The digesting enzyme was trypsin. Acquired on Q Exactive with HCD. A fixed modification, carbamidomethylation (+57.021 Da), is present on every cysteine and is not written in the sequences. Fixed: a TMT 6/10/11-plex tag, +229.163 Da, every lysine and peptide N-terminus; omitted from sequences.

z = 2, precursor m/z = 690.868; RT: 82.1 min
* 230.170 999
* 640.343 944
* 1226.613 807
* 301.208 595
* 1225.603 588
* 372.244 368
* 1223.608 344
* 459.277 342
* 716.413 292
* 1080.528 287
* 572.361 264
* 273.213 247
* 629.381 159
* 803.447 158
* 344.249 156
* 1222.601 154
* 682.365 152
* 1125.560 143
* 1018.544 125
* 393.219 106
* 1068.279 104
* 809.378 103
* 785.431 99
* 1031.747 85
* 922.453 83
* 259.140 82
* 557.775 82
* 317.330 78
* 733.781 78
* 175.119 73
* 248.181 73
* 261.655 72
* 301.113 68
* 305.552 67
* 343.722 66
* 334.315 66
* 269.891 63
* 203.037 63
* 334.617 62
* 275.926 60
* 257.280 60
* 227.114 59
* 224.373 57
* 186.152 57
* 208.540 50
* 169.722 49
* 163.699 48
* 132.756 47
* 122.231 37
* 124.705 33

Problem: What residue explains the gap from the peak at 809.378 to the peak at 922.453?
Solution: Between the peaks lies a gap of 113.075, matching leucine or isoleucine (L/I), for which the residue mass is 113.084.

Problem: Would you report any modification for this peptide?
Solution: No.

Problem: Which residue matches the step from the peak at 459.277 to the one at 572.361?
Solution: A difference of 113.084 is observed; it matches leucine or isoleucine (L/I), residue mass 113.084.

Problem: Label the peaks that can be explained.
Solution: 230.170 = tag ion, 259.140 = y2-NH3, 273.213 = a1, 301.208 = b1, 344.249 = a2, 372.244 = b2, 459.277 = b3, 572.361 = b4, 629.381 = b5, 716.413 = b6, 785.431 = b7-H2O, 803.447 = b7, 809.378 = y8, 922.453 = y9, 1018.544 = b9, 1080.528 = y11

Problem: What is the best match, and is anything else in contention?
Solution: AASLGSSQSSRT
Confidence: 0.99